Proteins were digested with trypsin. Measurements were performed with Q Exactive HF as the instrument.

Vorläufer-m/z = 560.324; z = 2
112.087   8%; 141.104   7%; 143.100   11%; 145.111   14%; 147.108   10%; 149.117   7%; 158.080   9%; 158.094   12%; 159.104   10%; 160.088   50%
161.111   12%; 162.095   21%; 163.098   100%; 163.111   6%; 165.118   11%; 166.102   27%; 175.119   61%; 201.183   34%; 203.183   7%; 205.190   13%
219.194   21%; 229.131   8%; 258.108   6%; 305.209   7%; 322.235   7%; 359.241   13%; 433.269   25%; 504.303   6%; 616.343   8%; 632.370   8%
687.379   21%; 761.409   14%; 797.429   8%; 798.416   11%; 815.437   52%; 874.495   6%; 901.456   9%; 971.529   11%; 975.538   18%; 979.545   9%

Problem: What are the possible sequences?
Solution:
1) [iTRAQ8plex]-QAQELAR (confidence 99%)

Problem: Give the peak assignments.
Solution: 175.119 -> y1+ +R, 359.241 -> y3+ +LA, 616.343 -> y5+ +QE, 687.379 -> y6+ +A, 433.269 -> b1+ +[iTRAQ8plex]-Q, 504.303 -> b2+ +A, 632.370 -> b3+ +Q, 761.409 -> b4+ +E, 874.495 -> b5+ +L, 158.094 -> y1-NH3+, 229.131 -> y2-NH3+, 112.087 -> immonium R-NH3

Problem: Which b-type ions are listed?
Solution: b1, b2, b3, b4 and b5.

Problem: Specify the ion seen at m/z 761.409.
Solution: Identity of m/z 761.409: b4+ - the first 4 residues (QAQE), charge 1+.

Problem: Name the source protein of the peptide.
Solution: GTPase KRas (A0A3Q1FX20), residues 129 to 135 (other genes whose proteins hold it: 1).